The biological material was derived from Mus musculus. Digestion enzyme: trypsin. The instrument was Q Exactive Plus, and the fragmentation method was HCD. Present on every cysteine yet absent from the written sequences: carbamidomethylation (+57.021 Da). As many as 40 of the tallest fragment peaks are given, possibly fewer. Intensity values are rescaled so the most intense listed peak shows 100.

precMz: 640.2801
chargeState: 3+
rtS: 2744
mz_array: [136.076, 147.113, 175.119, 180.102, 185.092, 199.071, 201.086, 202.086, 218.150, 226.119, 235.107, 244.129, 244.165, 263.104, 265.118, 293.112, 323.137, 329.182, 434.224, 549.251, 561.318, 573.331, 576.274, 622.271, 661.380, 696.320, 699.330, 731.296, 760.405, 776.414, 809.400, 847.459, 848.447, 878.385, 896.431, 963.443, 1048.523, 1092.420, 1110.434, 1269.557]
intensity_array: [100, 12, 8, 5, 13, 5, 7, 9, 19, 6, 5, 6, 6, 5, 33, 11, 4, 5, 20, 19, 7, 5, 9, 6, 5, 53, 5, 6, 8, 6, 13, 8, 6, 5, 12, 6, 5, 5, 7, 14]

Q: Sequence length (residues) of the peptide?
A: 17 residues long.

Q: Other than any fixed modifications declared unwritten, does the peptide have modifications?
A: No, there is none to report.

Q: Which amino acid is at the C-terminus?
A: Lysine (K).

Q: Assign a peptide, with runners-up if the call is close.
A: YEDNKGSNDSIFDSEAK
Certainty: secure, 99%
Close rivals: none in contention

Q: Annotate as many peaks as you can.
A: imm. Y = 136.08; y6 = 696.32; a2 = 265.12; y4 = 434.22; y5 = 549.25; y2 = 218.15; y12 = 1269.56; y7 = 809.40; y8 = 896.43; y1 = 147.11; b2 = 293.11; internal EA = 201.09; b10 = 1110.43; internal FD-CO = 235.11; y13^2+ = 699.33; y3-H2O = 329.18; y16^2+ = 878.39; b10-H2O = 1092.42; internal FD = 263.10

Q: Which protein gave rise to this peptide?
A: Cytoplasmic phosphatidylinositol transfer protein 1 (Pitpnc1, Q8K4R4), residues 113 to 129.

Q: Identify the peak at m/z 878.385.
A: The peak at m/z 878.385 is assigned to y16^2+, which represents the last 16 residues (EDNKGSNDSIFDSEAK), charge 2+.